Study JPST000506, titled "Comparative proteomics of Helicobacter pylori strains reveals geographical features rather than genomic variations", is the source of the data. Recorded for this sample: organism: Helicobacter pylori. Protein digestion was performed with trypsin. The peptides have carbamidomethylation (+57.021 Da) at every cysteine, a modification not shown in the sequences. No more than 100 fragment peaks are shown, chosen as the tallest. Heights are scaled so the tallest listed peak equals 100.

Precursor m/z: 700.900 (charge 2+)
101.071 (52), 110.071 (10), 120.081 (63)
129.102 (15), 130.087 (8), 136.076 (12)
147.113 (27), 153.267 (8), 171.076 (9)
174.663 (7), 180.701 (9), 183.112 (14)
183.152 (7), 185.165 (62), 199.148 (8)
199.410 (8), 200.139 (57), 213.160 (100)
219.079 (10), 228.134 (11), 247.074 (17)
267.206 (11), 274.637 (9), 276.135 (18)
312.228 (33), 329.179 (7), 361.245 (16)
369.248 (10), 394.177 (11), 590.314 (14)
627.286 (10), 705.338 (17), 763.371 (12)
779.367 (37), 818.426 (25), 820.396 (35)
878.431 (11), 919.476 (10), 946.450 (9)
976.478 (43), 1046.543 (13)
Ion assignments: {"147.113": "y1 +K", "763.371": "y8", "820.396": "y9 +G", "976.478": "y11 +GV", "213.160": "b2 +IV", "312.228": "b3 +V", "129.102": "y1-H2O", "130.087": "y1-NH3", "185.165": "a2", "369.248": "internal VVIG"}
Leading candidate: IVVIGVGGGGSNMIK (0.99)
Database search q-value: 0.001; Protein's organism: Helicobacter pylori; Precursor neutral mass: 1399.785 Da